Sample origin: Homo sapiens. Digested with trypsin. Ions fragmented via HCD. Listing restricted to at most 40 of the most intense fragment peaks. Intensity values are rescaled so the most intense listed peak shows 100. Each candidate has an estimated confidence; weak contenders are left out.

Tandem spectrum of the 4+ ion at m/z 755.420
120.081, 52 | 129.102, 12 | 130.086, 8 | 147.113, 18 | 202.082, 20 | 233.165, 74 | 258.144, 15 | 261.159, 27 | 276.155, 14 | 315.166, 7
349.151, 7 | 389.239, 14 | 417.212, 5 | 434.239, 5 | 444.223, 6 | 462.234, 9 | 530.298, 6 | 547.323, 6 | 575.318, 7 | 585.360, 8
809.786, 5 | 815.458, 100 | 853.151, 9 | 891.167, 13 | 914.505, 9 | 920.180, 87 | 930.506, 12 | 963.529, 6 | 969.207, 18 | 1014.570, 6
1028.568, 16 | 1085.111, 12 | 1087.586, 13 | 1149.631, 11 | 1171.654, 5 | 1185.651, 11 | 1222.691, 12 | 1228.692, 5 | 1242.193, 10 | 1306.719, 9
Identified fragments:
120.08  imm F
129.10  y1-H2O
130.09  y1-NH3
147.11  y1
202.08  int(SN)
233.17  a2
258.14  y2-H2O
261.16  b2
276.16  y2
315.17  int(SNI)
349.15  int(FSN)
389.24  y3
434.24  a4
444.22  b4-H2O
462.23  b4
547.32  a5
575.32  b5
585.36  y5
815.46  y21+++
853.15  y22+++
891.17  y23+++
914.51  b8
920.18  y24+++
969.21  y25+++
1014.57  b17-H2O++
1222.69  y21++
1306.72  b23-H2O++
Putative IDs: {"LFSNIPEIAQLHRRLWASVMAPVLEK": "90%"}
Modified residues: none | Chemical formula: C139H224N38O35S | Intensity explained: 83% | Backbone bonds with an ion: 10 of 25 | Protein's organism: Homo sapiens | Observed mass: 3017.651 Da